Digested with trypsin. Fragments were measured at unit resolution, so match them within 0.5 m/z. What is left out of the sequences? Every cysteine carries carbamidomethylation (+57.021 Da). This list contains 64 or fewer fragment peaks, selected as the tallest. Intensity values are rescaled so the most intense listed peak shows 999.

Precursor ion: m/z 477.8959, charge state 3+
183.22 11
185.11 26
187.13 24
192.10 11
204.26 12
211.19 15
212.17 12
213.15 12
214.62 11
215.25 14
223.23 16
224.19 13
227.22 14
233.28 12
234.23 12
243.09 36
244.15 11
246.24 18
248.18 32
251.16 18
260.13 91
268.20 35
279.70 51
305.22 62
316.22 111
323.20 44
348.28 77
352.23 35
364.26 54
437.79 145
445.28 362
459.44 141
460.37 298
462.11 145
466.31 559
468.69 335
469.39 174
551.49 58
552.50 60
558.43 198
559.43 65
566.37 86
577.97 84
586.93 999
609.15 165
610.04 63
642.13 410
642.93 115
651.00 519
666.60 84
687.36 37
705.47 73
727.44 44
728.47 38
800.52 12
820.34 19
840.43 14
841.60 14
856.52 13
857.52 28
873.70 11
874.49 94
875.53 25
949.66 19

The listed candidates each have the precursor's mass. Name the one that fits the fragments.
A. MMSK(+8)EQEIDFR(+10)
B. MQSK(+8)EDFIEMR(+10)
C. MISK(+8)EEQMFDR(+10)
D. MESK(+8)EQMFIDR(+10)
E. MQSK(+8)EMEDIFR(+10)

Option B, MQSK(+8)EDFIEMR(+10). Matching b and y ions: 3 for A, 16 for B, 7 for C, 5 for D and 8 for E.

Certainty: very strong
Assignments:
m/z 185.11: y1
m/z 243.09: b2-NH3
m/z 260.13: b2
m/z 279.70: y4^2
m/z 316.22: y2
m/z 364.26: b6^2
m/z 437.79: b7^2
m/z 445.28: y3
m/z 466.31: b4-NH3 or y7-H2O^2
m/z 558.43: y4
m/z 559.43: y4 iso1
m/z 577.97: y9-H2O^2
m/z 586.93: y9^2
m/z 642.13: y10-H2O^2
m/z 651.00: y10^2
m/z 705.47: y5
m/z 727.44: b6
m/z 857.52: b7-NH3
m/z 874.49: b7
m/z 875.53: b7 iso1